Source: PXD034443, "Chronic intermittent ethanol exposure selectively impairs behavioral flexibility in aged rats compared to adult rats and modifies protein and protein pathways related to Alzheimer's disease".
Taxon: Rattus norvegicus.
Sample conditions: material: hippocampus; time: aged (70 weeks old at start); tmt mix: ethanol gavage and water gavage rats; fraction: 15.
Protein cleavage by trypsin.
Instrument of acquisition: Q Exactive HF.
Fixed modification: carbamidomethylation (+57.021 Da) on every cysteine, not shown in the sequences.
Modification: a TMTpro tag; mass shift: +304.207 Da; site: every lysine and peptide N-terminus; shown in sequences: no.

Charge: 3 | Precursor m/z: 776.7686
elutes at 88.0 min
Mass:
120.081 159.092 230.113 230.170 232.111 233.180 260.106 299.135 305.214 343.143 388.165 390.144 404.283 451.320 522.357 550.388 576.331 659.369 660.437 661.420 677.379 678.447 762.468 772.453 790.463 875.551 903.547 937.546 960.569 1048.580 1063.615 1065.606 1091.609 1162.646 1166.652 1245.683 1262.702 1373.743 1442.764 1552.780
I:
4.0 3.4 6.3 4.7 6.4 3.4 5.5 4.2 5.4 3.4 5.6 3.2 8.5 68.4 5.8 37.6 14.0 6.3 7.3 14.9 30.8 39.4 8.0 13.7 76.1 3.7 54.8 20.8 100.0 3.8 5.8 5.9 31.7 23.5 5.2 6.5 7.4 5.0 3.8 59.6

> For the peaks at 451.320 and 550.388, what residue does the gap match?
The interval measures 99.068 and matches valine (V), residue mass 99.068.

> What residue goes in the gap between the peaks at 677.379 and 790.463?
Gap of 113.084 observed, consistent with residue mass 113.084 for leucine or isoleucine (L/I).

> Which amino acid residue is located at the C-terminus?
It is lysine (K).

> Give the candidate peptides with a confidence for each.
VGDTLLGMATQCVQVK, probability 0.99

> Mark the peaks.
230.113 internal TQ
232.111 internal CV-CO
260.106 internal CV
305.214 intact tag
388.165 internal QCV
390.144 internal TQC
404.283 b_1
451.320 y_1
550.388 y_2
576.331 b_3
659.369 b_4-H2O
660.437 y_3-H2O
661.420 y_3-NH3
677.379 b_4
678.447 y_3
762.468 a_5
772.453 b_5-H2O
790.463 b_5
875.551 a_6
903.547 b_6
937.546 y_5
960.569 b_7
1048.580 y_6-NH3
1063.615 a_8
1065.606 y_6
1091.609 b_8
1162.646 b_9
1166.652 y_7
1245.683 b_10-H2O
1373.743 b_11-H2O

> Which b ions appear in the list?
b1, b3, b4, b5, b6, b7, b8 and b9.

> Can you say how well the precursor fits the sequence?
The m/z calculates to 776.7685, so the error is +0.1 ppm.

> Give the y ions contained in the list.
y1, y2, y3, y5, y6 and y7.